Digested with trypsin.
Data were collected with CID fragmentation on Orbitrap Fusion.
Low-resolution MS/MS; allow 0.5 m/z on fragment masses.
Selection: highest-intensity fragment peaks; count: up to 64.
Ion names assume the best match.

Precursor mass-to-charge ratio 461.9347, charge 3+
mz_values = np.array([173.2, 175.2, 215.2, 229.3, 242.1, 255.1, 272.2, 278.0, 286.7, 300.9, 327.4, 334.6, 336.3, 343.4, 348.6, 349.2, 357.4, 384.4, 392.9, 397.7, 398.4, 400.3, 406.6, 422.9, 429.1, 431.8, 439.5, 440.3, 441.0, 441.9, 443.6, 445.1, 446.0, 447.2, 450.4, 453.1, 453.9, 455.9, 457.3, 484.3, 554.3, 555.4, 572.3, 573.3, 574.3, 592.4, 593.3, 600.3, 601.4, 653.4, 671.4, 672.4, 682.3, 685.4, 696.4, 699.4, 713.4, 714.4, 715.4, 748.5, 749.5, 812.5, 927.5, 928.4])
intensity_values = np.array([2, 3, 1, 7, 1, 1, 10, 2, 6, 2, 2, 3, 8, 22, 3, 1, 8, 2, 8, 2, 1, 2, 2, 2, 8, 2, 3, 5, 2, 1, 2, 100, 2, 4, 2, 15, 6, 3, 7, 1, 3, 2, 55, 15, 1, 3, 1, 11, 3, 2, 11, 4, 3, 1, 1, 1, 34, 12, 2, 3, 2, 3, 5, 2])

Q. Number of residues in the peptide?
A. 12 residues long.

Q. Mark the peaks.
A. 175.2 is y1; 229.3 is y4^2+; 272.2 is y2; 286.7 is y5^2+; 327.4 is y6-18^2+; 336.3 is y6^2+; 343.4 is y9^3+; 392.9 is y7^2+; 400.3 is y3; 440.3 is y4-17; 457.3 is y4; 554.3 is y5-18; 572.3 is y5; 573.3 is y5 M+1; 592.4 is y10^2+; 600.3 is b5; 601.4 is b5 M+1; 671.4 is y6; 672.4 is y6 M+1; 713.4 is b6; 714.4 is b6 M+1; 812.5 is b7; 927.5 is b8; 928.4 is b8 M+1

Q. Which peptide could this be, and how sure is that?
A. TVRENIVDGKPR - confident, 99%

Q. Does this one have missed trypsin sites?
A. n = 1; after R3.

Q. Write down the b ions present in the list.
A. b5, b6, b7 and b8.

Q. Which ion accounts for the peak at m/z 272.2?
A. Ion: y2. m/z: 272.2. Corresponds to the last 2 residues (PR), charge 1+.

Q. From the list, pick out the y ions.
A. y1, y2, y3, y4, y5, y6, y7, y9 and y10.